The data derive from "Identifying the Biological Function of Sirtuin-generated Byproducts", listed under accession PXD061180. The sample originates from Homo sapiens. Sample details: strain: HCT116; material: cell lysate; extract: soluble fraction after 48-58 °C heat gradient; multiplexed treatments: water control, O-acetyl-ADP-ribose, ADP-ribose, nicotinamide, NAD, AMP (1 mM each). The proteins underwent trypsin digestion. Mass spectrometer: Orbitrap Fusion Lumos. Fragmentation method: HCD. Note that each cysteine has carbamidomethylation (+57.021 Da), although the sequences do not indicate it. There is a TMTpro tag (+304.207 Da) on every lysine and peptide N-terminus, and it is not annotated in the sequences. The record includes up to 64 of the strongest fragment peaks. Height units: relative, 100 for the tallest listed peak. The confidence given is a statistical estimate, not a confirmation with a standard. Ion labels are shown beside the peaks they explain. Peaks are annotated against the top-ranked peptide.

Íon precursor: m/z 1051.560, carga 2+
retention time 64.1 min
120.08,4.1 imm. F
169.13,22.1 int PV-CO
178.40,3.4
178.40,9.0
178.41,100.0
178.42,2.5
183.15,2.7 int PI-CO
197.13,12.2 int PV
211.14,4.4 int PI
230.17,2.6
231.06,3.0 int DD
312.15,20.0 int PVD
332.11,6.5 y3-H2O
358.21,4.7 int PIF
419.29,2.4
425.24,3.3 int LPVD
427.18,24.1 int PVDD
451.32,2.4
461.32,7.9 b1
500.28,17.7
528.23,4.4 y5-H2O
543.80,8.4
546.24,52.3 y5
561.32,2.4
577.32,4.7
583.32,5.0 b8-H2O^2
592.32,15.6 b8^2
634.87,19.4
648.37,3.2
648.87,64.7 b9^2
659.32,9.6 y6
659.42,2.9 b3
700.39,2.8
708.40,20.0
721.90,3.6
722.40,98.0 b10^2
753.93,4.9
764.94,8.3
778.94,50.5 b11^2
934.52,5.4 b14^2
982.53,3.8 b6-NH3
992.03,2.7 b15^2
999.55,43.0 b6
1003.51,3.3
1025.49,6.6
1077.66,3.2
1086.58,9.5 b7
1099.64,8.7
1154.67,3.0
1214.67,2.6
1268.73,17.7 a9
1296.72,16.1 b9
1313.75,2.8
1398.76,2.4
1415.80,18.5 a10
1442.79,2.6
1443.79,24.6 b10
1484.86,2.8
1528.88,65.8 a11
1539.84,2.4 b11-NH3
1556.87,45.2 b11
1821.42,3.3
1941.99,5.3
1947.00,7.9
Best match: RPTPQDSPIFLPVDDT (0.99)
Modifications: only the fixed ones
Theoretical neutral mass: 2101.1016 Da
Matched intensity: 71%
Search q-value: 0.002
Organism: Homo sapiens
Measured neutral mass: 2101.105 Da
Residues the ladder does not order: P2-T3, P4-D6, P12-D14